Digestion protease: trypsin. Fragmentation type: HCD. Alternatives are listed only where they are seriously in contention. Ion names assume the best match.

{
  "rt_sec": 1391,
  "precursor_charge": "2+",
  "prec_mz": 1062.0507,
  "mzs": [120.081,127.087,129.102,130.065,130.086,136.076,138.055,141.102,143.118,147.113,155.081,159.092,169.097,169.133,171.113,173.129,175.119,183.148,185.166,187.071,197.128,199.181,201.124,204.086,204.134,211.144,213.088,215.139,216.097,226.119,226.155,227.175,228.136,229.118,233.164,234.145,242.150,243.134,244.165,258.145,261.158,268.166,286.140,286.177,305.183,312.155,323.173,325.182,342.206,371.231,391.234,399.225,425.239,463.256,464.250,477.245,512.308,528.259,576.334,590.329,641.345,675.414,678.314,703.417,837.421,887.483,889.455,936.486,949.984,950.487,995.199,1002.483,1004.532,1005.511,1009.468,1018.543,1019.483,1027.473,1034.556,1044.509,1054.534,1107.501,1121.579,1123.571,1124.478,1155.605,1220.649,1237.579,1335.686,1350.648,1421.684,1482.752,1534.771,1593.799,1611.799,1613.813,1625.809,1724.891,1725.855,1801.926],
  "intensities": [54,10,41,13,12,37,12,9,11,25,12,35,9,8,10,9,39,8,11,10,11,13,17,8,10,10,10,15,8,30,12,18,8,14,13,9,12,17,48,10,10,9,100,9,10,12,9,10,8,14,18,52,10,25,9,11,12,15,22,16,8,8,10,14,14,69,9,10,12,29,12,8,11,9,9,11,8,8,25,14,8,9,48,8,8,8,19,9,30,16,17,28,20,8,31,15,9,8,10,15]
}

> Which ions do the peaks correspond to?
147.11  y1+
234.15  y2+
305.18  y3+
463.26  y5+
576.33  y6+
675.41  y7+
887.48  y9+
1034.56  y10+
1121.58  y11+
1220.65  y12+
1335.69  y13+
1482.75  y14+
1611.80  y15+
1724.89  y16+
286.14  b3+
399.23  b4+
512.31  b5+
641.35  b6+
129.10  y1-H2O+
130.09  y1-NH3+
1593.80  y15-H2O+
258.15  a3+
371.23  a4+
312.16  internal-PDV
342.21  internal-DLL
425.24  internal-PDVI
120.08  imm F

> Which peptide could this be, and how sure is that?
GDLLIEFDVSFPDVISAASK 99%

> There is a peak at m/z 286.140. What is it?
Identity of m/z 286.140: b3+ - the first 3 residues (GDL), charge 1+.

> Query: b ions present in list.
b3, b4, b5 and b6.